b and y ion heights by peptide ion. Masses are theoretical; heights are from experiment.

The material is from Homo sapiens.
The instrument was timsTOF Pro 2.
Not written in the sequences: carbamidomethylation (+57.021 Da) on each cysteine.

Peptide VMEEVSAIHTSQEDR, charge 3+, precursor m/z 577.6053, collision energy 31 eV
231.116 24.4 "b2"; 436.696 77.8 "y7++"; 489.201 35.7 "b4"; 547.247 39.6 "y4"; 572.273 50.1 "y10++"; 621.807 71.4 "y11++"; 634.279 78.5 "y5"; 686.329 36.0 "y12++"; 735.327 40.5 "y6"; 750.850 46.3 "y13++"
816.370 100.0 "y14++"; 872.386 99.7 "y7"; 985.470 15.8 "y8"; 1056.507 32.2 "y9"; 1143.539 33.8 "y10"; 1242.607 18.7 "y11"

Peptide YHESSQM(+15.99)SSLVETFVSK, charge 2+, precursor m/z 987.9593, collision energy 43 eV
430.172 79.3 "b3"; 480.282 66.7 "y4"; 581.329 51.4 "y5"; 710.372 84.7 "y6"; 732.295 100.0 "b6"; 809.440 70.3 "y7"; 1265.547 44.1 "b11"; 1394.589 37.8 "b12"

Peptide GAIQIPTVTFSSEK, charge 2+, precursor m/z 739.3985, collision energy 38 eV
242.150 78.5 "b3"; 276.155 96.0 "y2"; 370.208 100.0 "b4"; 483.293 78.5 "b5"; 580.345 48.6 "b6"; 881.509 23.2 "b9"; 995.504 5.6 "y9"; 1108.589 50.3 "y10"; 1236.647 58.2 "y11"

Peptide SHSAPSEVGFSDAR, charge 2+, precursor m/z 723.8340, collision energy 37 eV
246.156 100.0 "y2"; 312.130 68.6 "b3"; 383.167 76.8 "b4"; 652.305 73.4 "y6"; 751.373 53.6 "y7"; 880.416 31.9 "y8"; 1064.501 19.3 "y10"; 1135.538 50.7 "y11"; 1222.570 44.9 "y12"

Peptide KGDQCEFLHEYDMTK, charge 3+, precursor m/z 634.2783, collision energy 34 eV
329.149 48.9 "y5++"; 379.201 56.2 "y3"; 462.200 61.8 "y7++"; 558.251 73.4 "b9++"; 589.240 53.2 "b5"; 622.772 63.5 "b10++"; 656.798 52.8 "y10++"; 657.291 55.4 "y5"; 704.304 73.8 "b11++"; 718.282 49.4 "b6"
736.813 100.0 "y11++"; 761.817 60.9 "b12++"; 786.334 60.9 "y6"; 800.842 46.8 "y12++"; 827.337 41.2 "b13++"; 858.356 27.1 "y13++"; 865.351 42.9 "b7"; 877.861 41.6 "b14++"; 886.866 73.8 "y14++"; 923.393 68.3 "y7"
978.435 60.9 "b8"; 1036.477 34.3 "y8"; 1115.494 35.2 "b9"

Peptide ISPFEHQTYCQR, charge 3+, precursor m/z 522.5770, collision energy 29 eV
201.123 71.5 "b2"; 364.163 75.9 "y5++"; 420.206 83.2 "b7++"; 463.208 26.7 "y3"; 496.722 100.0 "y7++"; 574.287 42.2 "b5"; 626.271 31.0 "y4"; 634.777 69.4 "y9++"; 683.304 70.3 "y10++"; 726.820 29.7 "y11++"
727.319 36.2 "y5"; 855.378 68.1 "y6"; 992.437 78.5 "y7"; 1121.479 27.1 "y8"

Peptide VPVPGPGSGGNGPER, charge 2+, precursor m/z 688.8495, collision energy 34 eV
686.322 29.8 "y7"; 830.375 88.1 "y9"; 927.428 37.7 "y10"; 984.449 45.6 "y11"; 1081.502 100.0 "y12"; 1180.571 27.8 "y13"